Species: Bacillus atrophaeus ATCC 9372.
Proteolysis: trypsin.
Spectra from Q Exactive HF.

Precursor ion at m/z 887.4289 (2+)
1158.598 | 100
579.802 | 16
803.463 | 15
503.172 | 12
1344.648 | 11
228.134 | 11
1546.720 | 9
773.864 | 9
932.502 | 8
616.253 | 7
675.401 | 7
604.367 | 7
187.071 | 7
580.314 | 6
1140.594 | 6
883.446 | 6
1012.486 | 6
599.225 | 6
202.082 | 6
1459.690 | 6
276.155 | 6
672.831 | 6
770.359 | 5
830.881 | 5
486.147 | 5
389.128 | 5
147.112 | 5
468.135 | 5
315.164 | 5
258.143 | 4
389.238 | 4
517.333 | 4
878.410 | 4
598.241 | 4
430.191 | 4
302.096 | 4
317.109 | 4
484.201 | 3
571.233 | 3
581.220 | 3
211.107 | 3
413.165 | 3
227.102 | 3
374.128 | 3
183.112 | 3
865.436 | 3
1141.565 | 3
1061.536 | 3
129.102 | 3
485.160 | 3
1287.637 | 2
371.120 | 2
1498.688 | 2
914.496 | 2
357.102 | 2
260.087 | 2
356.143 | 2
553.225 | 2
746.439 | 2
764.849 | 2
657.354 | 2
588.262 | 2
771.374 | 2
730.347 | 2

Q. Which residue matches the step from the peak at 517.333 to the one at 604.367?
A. Delta = 87.034; match: serine (S) (residue mass 87.032).

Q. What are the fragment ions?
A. 129.102 y1-H2O | 147.112 y1 | 187.071 int GE | 202.082 int NS | 211.107 b2-NH3 | 227.102 int EP | 228.134 b2 | 258.143 y2-H2O | 260.087 int SDG | 276.155 y2 | 302.096 int DGE | 315.164 b3 | 317.109 int NSD | 356.143 int EPE | 374.128 int NSDG | 389.128 int SDGE | 389.238 y3 | 413.165 b4-NH3 | 430.191 b4 | 484.201 int PEEGA | 517.333 y4 | 579.802 y11^2 | 588.262 a6 | 598.241 b6-H2O | 599.225 b6-NH3 | 604.367 y5 | 616.253 b6 | 672.831 y13^2 | 675.401 y6 | 730.347 y14^2 | 746.439 y7 | 764.849 y15-H2O^2 | 773.864 y15^2 | 803.463 y8 | 830.881 y16^2 | 914.496 y9-H2O | 932.502 y9 | 1061.536 y10 | 1140.594 y11-H2O | 1141.565 y11-NH3 | 1158.598 y11 | 1287.637 y12 | 1344.648 y13 | 1459.690 y14 | 1498.688 b15 | 1546.720 y15

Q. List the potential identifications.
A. INSDGEPEEGAASKIEK
Certainty: 0.99

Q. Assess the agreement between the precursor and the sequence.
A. The mass error is +0.2 ppm, as the calculated m/z is 887.4287.